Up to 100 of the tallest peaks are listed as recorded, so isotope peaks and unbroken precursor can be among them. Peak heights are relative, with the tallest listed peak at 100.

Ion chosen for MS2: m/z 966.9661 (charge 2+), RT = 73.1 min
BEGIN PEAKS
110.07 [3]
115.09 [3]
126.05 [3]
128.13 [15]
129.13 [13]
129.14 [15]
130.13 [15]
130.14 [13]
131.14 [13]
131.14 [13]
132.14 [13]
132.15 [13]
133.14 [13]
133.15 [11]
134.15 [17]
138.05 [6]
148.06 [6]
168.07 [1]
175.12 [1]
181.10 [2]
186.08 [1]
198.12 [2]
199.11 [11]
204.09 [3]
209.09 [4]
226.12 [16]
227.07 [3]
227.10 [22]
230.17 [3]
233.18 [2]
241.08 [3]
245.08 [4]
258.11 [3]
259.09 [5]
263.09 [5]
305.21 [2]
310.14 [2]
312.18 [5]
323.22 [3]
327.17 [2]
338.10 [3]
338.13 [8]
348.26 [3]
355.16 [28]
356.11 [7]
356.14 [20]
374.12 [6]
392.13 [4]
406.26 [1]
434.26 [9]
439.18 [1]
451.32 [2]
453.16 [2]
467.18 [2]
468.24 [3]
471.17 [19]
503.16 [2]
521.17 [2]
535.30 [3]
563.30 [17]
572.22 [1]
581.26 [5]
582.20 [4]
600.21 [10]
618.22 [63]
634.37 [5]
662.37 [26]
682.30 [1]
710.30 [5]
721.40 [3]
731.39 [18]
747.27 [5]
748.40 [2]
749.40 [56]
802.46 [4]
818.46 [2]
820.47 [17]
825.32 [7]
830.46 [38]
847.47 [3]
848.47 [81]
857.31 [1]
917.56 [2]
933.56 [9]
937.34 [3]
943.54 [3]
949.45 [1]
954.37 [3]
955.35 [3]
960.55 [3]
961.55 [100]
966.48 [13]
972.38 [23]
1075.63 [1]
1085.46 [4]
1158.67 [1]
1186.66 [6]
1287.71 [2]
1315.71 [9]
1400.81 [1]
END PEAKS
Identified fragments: 961.55 b6; 848.47 b5; 618.22 y5; 749.40 b4; 830.46 b5-H2O; 355.16 PQE internal; 662.37 b3; 972.38 y8; 227.10 EP internal; 356.14 EPE internal; 471.17 PEED internal; 731.39 b4-H2O; 820.47 a5; 563.30 b2; 134.15 tag reporter; 226.12 PQ internal; 130.13 tag reporter; 128.13 tag reporter; 129.14 tag reporter; 131.14 tag reporter; 129.13 tag reporter; 132.15 tag reporter; 130.14 tag reporter; 133.14 tag reporter; 131.14 tag reporter; 132.14 tag reporter; 133.15 tag reporter; 199.11 EP-CO internal; 600.21 y5-H2O; 434.26 b1; 1315.71 b9; 933.56 a6; 338.13 EPE-H2O internal; 148.06 y1; 374.12 y3-H2O; 1186.66 b8; 710.30 PQEPEE internal; 747.27 y6; 263.09 y2; 259.09 EE internal; 634.37 a3; 581.26 PQEPE internal; 392.13 y3; 1085.46 y9; 245.08 y2-H2O; 209.09 EP-H2O internal; 241.08 EE-H2O internal; 943.54 b6-H2O; 468.24 LPQE internal; 954.37 y8-H2O; 955.35 y8-NH3; 721.40 a4; 535.30 a2; 258.11 QE internal; 198.12 PQ-CO internal; 305.21 cleaved tag; 1287.71 a9; 503.16 y4-H2O; 521.17 y4; 1158.67 a8; 857.31 y7-H2O; 406.26 a1
Proposed peptide: [TMTpro]-EEVSVLPQEPEEDE
Conf.: confident, 99%
Monoisotopic mass: 1931.9172 Da
Error: +0.2 ppm
Bond coverage: 12 of 13
Protein match: Inactive dipeptidyl peptidase 10 (Dpp10, Q6Q629)
Protein's organism: Rattus norvegicus
Order not fixed by the main ion series: P7-Q8

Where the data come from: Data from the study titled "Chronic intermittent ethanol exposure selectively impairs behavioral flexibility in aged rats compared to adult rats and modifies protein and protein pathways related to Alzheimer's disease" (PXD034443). The sample derives from Rattus norvegicus. The sample: material: hippocampus; time: aged (70 weeks old at start); tmt mix: ethanol gavage and water gavage rats; fraction: 23. The proteins were cleaved with trypsin. The mass spectrometer was Q Exactive HF.